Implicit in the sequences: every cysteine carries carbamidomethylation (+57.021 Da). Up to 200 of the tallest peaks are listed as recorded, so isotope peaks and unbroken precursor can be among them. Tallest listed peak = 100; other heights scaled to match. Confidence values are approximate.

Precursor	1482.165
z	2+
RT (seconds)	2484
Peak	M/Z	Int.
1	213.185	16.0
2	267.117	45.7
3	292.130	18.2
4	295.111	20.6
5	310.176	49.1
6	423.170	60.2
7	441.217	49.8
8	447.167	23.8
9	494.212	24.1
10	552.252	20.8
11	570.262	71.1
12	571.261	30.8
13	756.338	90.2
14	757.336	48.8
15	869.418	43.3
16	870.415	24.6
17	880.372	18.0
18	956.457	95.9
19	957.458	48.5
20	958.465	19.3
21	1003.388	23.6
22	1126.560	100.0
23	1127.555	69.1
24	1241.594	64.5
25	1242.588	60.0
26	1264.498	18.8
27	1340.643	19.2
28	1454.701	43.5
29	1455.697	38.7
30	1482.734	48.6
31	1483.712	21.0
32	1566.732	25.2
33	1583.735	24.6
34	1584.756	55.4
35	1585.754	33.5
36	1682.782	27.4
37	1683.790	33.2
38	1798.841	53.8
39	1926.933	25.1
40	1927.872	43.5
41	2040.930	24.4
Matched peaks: y2 310.176; y3 441.217; y4 570.262; y5 756.338; y6 869.418; y7 956.457; y9 1126.560; y10 1241.594; y11 1340.643; y12 1454.701; y13 1583.735; b2 295.111; b3 423.170; b4 494.212; y4-H2O 552.252; y13-NH3 1566.732; b11-NH3 1264.498; a2 267.117; internal YQ 292.130; internal WEM 447.167; y4 M+1 571.261; y5 M+1 757.336; y6 M+1 870.415; y7 M+1 957.458; y7 M+2 958.465; y9 M+1 1127.555; y10 M+1 1242.588; y12 M+1 1455.697
Peptide call: MYQANDNSLEDVENVDGLSLWEMYK
Estimated confidence: high, 99%
Modified residues: none; Bonds covered: 14 of 24

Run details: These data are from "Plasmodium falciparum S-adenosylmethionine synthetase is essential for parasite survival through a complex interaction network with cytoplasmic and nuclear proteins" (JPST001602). Recorded for this sample: organism: Plasmodium falciparum; strain: NF54; extract: streptavidin pull-down of biotinylated proteins; method: nanoLC-MS/MS Orbitrap Exploris 480 DDA positive mode. Protease used: trypsin. Fragmented by HCD.